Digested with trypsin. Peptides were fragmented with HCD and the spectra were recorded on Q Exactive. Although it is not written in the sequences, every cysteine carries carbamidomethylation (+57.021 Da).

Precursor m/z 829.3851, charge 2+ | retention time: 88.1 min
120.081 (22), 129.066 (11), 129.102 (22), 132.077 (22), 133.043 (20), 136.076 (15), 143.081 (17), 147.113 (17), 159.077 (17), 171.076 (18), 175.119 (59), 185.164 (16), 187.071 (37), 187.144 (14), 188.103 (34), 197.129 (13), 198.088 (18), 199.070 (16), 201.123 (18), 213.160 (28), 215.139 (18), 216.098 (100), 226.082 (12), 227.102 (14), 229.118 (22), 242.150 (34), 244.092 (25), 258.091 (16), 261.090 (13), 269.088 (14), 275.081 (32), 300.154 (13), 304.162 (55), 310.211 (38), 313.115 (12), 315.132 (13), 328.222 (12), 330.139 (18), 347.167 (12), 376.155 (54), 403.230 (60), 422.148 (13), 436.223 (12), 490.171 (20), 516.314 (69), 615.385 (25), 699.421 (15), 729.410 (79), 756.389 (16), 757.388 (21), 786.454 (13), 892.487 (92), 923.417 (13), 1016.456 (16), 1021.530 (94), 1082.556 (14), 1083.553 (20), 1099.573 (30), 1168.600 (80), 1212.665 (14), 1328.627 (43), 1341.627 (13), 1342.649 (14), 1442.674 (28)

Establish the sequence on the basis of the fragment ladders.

The precursor sits at m/z 829.3851 with charge 2+, so the neutral mass is 1656.756 Da.

The y series is read from the C-terminus and starts from water plus a proton (19.018):
y1 175.119: +156.101 = R
y2 304.162: +129.043 = E
y3 403.230: +99.068 = V
y4 516.314: +113.084 = L/I
y5 615.385: +99.071 = V
y7 892.487: +277.102 = possibly N + Y
y8 1021.530: +129.043 = E
y9 1168.600: +147.070 = F
y10 1328.627: +160.027 = C(+57.02)
y11 1442.674: +114.047 = N
Gap between the last y ion and the whole peptide (MH+): 215.09 = possibly N + T, or Q + S

The b series goes from the N-terminus, and its starting value is a proton (1.007):
b2 216.098: +215.091 = possibly N + T, or Q + S
b3 330.139: +114.041 = N
b4 490.171: +160.032 = C(+57.02)

These steps get as far as {215.091}NCFE{277.102}VLVER, leaving the gaps open. L stands for leucine or isoleucine, which have the same mass.

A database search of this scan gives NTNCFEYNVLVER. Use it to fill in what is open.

Gap 215.091 -> NT (215.091)
Gap 277.102 -> YN (277.106)
The whole peptide comes to 1656.757 Da, against 1656.756 measured.

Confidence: confident
Assignments: F immonium 120.081; C(cam) immonium 133.043; Y immonium 136.076; y(1) 175.119; internal-VL-CO 185.164; a(2) 188.103; b(2)-H2O 198.088; b(2)-NH3 199.070; internal-VE-CO 201.123; internal-VL 213.160; b(2) 216.098; internal-VE 229.118; internal-NC 275.081; y(2) 304.162; b(3)-NH3 313.115; b(3) 330.139; y(3) 403.230; internal-NCF 422.148; b(4) 490.171; y(4) 516.314; y(5) 615.385; y(7) 892.487; y(8) 1021.530; y(9) 1168.600; y(10) 1328.627; y(11) 1442.674